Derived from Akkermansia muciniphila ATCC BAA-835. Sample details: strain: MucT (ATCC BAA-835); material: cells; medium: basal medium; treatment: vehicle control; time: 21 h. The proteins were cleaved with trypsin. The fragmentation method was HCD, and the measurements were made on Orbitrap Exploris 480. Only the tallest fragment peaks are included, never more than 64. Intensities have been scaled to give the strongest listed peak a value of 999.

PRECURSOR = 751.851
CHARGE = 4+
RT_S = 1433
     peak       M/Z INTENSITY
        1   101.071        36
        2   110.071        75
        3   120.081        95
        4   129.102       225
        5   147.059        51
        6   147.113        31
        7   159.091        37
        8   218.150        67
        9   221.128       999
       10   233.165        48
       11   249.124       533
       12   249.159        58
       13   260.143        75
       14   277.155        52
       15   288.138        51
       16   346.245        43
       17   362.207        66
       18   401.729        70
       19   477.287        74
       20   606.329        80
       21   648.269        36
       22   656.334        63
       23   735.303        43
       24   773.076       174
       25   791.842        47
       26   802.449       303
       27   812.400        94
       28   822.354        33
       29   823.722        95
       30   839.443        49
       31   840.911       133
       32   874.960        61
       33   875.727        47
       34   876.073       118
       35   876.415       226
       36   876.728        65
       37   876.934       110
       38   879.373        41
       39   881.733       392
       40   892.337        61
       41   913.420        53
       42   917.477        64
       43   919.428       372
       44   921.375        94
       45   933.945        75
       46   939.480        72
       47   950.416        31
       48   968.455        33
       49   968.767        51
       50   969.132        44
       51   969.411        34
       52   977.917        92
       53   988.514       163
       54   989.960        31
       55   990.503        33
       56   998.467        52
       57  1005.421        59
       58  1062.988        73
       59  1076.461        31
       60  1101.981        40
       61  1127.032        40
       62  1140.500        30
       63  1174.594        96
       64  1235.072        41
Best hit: TFIC(pam)SEKEEDAGPTNHWADPVEMKAK, probability 90%
Calculated mass: 3003.3743 Da
Share of listed intensity explained: 70%
Bond coverage: 20 of 25
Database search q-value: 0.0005
Protein: Phosphoenolpyruvate carboxykinase [GTP] (pckG, B2URF0)
Location: 75-100
Protein's organism: Akkermansia muciniphila
Precursor neutral mass: 3003.375 Da
Order not fixed by the main ion series: S5-E6, D10-A11, P13-N15, P20-V21
Assigned peaks:
- immonium H, 110.071
- immonium F, 120.081
- y1-H2O, 129.102
- y1, 147.113
- immonium W, 159.091
- y2, 218.150
- a2, 221.128
- b2, 249.124
- int(MK), 260.143
- int(IC(pam)), 288.138
- y3, 346.245
- b3, 362.207
- y7++, 401.729
- y4, 477.287
- y5, 606.329
- y11++, 656.334
- y7, 802.449
- y14++, 812.400
- y22+++, 823.722
- y15++, 840.911
- y23+++, 881.733
- y8, 917.477
- y24+++, 919.428
- y17++, 933.945
- y25+++, 968.455
- y9, 988.514
- y18-NH3++, 989.960
- y18++, 998.467
- y19++, 1062.988
- b19++, 1101.981
- y20++, 1127.032
- y10, 1174.594
- y22++, 1235.072